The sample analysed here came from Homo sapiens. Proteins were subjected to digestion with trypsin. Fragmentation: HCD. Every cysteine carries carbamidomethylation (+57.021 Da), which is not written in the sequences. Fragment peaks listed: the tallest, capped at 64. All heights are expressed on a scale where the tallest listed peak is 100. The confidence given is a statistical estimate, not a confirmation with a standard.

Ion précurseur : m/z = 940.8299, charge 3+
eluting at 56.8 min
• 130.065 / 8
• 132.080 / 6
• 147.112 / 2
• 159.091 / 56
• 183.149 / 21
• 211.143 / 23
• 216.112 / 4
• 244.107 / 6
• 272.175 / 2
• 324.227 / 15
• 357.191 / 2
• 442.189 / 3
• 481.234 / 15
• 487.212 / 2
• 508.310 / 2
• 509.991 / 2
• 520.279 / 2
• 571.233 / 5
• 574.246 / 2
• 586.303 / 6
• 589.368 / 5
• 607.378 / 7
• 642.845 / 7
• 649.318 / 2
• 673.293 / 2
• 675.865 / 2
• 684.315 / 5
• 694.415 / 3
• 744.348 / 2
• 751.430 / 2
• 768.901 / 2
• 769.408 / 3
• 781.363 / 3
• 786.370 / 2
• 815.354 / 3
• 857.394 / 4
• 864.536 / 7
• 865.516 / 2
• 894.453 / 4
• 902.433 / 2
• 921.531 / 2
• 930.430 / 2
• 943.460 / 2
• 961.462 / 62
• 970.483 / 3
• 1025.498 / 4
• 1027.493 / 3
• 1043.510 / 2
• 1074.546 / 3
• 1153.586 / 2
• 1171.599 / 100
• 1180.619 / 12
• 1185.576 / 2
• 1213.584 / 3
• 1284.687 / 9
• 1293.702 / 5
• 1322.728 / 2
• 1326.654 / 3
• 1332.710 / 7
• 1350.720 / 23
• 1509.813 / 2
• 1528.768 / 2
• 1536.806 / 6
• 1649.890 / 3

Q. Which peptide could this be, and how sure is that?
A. PLLPSVSGLGGSDLGWLPIPSQEELMK
Match confidence: 0.99

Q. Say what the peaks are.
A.
147.112  y1 +K
520.279  y4 +ELM
649.318  y5 +E
961.462  y8 +PSQ
481.234  y8^2
1074.546  y9 +I
1171.599  y10 +P
586.303  y10^2
1284.687  y11 +L
642.845  y11^2
211.143  b2 +PL
324.227  b3 +L
508.310  b5 +PS
607.378  b6 +V
694.415  b7 +S
751.430  b8 +G
921.531  b10 +LG
1180.619  b13 +GSD
1293.702  b14 +L
1350.720  b15 +G
1536.806  b16 +W
1649.890  b17 +L
943.460  y8-H2O
1153.586  y10-H2O
970.483  y18-NH3^2
589.368  b6-H2O
1332.710  b15-H2O
183.149  a2
1322.728  a15
216.112  int(GW-CO)
244.107  int(GW)
357.191  int(LGW)
442.189  int(PSQE)
571.233  int(PSQEE)
684.315  int(PSQEEL)
159.091  imm W

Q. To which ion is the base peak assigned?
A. At m/z 1171.599 the ion is y10, which denotes the last 10 residues (PIPSQEELMK), charge 1+.